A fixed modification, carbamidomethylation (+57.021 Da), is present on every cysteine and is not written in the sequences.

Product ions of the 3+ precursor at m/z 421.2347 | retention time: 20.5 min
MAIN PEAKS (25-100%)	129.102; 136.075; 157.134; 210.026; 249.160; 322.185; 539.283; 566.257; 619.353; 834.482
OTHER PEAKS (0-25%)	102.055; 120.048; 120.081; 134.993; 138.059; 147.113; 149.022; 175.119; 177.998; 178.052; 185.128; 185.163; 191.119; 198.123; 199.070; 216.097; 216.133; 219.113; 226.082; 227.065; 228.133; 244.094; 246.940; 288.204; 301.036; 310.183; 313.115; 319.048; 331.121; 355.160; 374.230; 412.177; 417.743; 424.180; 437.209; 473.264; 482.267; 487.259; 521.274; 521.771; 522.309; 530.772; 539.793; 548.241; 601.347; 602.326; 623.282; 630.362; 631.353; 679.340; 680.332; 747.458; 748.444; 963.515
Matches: {"AINESKPSFIR": "99%"}
PTMs: none
Calculated monoisotopic mass: 1260.6826 Da
Precursor error: -0.3 ppm
Backbone bonds with an ion: 8 of 10
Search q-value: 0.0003
From protein: Carboxypeptidase 1 (ypwA, P50848)
Residues the ladder does not order: A1-I2, S8-F9
Fragment assignments:
102.055,E immonium
120.081,F immonium
157.134,a2
175.119,y1
185.128,b2
198.123,internal SK-H2O
216.097,internal NE-CO
216.133,internal SK
226.082,internal NE-H2O
228.133,internal IN
244.094,internal NE
288.204,y2
310.183,y5^2
374.230,y6^2
417.743,y7^2
473.264,y8-H2O^2
482.267,y8^2
522.309,y4
530.772,y9-NH3^2
539.283,y9^2
601.347,y5-H2O
602.326,y5-NH3
619.353,y5
747.458,y6
834.482,y7
963.515,y8

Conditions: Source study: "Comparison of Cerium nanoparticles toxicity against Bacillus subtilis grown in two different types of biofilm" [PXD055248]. The sample was prepared from Bacillus subtilis. The sample: strain: NCIB3610. Enzymatic digestion was performed using trypsin. Acquired on Q Exactive.